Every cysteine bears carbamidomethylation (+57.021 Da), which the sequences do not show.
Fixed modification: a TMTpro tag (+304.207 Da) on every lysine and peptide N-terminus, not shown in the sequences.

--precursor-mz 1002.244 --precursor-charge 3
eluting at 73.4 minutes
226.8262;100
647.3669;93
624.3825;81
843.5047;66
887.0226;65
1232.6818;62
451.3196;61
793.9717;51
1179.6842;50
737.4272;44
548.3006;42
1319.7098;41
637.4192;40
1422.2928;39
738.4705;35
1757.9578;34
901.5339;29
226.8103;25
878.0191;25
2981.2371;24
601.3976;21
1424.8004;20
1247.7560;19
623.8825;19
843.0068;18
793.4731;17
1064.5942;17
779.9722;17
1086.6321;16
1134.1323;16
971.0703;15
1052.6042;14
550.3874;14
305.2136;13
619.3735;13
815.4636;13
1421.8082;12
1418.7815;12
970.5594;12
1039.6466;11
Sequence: NEVPAKPELVSPAYYTSVK 0.99
Formula: C120[13C]21H225N25[15N]6O39
Calculated monoisotopic mass: 3003.7103 Da
Explained intensity: 76%
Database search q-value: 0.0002
Source protein: Fibronectin type-III domain-containing protein (Bd3610, Q6MHD9)
Residues: 56-74
Measured neutral mass: 3003.710 Da
Peak assignments: {"cleaved tag": 305.2136, "y_1": 451.3196, "b_2": 548.3006, "y_2": 550.3874, "PAK internal": 601.3976, "a_3": 619.3735, "b_6²⁺": 624.3825, "y_3": 637.4192, "b_3": 647.3669, "b_8²⁺": 737.4272, "y_4": 738.4705, "b_9²⁺": 793.9717, "b_5": 815.4636, "b_10²⁺": 843.5047, "b_11-H2O²⁺": 878.0191, "b_11²⁺": 887.0226, "y_5": 901.5339, "b_13²⁺": 971.0703, "b_14²⁺": 1052.6042, "y_6": 1064.5942, "y_14-H2O²⁺": 1086.6321, "b_15²⁺": 1134.1323, "y_16²⁺": 1179.6842, "y_8": 1232.6818, "b_6": 1247.7560, "y_9": 1319.7098, "y_10": 1418.7815, "y_13": 1757.9578}

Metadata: Species: Bdellovibrio bacteriovorus HD100. Digestion protease: trypsin. Acquisition instrument: Orbitrap Fusion Lumos.